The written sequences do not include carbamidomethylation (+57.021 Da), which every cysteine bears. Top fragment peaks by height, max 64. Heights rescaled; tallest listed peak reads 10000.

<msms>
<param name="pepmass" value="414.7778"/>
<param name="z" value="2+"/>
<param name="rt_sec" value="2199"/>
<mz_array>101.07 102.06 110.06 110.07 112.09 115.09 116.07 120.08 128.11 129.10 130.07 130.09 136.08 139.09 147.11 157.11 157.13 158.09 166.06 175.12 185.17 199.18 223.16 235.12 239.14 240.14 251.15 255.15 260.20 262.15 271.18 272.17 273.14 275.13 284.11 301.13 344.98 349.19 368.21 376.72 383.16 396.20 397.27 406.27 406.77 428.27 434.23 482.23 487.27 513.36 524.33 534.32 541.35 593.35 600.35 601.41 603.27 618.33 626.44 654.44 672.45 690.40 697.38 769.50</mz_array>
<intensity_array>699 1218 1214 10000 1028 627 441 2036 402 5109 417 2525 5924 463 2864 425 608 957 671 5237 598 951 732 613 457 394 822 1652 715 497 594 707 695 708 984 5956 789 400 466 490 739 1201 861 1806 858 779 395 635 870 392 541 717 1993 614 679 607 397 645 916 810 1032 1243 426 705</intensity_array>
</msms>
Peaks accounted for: {"y1 +R": 175.12, "y5": 601.41, "y6 +A": 672.45, "b4": 428.27, "b5 +L": 541.35, "b5^2": 271.18, "b6 +I": 654.44, "y1-H2O": 157.11, "y1-NH3": 158.09, "b5-NH3": 524.33, "a6": 626.44, "imm R-NH3": 112.09}
Likeliest peptide: RATVLIR
Match probability: 95%
Mods: none; Precursor mass error: +8.3 ppm; Share of listed intensity explained: 18%; Cleavages seen: 5 of 6; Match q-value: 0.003; Source protein: Epidermal retinal dehydrogenase (733110, Q1HQ03); Location: 308-314; Organism: Bombyx mori; Observed mass: 827.541 Da; Order not fixed by the main ion series: T3-V4

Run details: The sample was sourced from Bombyx mori. Sample conditions: material: whole animal; time: egg, freshly laid (white); stage: egg. Protease: trypsin. Measured on Orbitrap Exploris 480 (HCD).